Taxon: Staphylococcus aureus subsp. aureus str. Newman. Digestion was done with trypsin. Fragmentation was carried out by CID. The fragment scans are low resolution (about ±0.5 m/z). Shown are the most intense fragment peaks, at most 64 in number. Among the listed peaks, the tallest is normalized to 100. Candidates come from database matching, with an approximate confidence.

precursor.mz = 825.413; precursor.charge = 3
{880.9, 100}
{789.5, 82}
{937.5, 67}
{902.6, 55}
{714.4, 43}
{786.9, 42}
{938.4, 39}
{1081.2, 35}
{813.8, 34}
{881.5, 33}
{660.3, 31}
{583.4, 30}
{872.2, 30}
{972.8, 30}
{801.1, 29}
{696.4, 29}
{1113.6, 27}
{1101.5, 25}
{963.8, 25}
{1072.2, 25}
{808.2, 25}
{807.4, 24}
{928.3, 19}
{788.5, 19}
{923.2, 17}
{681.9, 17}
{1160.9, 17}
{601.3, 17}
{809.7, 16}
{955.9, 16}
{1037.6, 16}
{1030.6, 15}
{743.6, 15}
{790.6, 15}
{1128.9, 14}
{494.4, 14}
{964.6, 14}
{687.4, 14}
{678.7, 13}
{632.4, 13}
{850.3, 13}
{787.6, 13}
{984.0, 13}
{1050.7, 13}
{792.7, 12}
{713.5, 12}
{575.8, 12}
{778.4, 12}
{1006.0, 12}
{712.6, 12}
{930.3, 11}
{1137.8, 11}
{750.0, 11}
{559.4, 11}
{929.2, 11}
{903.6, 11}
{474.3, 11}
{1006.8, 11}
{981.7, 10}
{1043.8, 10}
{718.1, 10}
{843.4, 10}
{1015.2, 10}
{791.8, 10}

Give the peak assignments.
{"y4+": 559.4, "y5+ +T": 660.3, "y6+ +E": 789.5, "y7+ +I": 902.6, "y8+ +Q": 1030.6, "y11++ +DNN": 687.4, "y13++ +NL": 801.1, "y14++ +C(cam)": 880.9, "y15++ +I": 937.5, "y17++ +EA": 1037.6, "y18++ +S": 1081.2, "y19++ +L": 1137.8, "b6+": 601.3, "b7+ +I": 714.4, "b10+ +C(cam)NL": 1101.5, "b14++": 786.9, "b15++ +I": 843.4, "b18++ +ETL": 1015.2, "b6-H2O+": 583.4, "y6+ 13C": 790.6, "y7+ 13C": 903.6}

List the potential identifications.
SLLSEAIC(cam)NLDNNQIETLQYK(+8)
Assignment confidence: high

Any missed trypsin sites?
Zero missed sites.

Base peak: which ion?
The identity of the m/z 880.9 peak is y14++: the last 14 residues (CNLDNNQIETLQYK), charge 2+.

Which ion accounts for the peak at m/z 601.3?
m/z 601.3 is b6+: the first 6 residues (SLLSEA), charge 1+.

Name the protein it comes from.
Glutamyl-aminopeptidase (NWMN_1638, A0A0H3KH34), residues 338 to 358.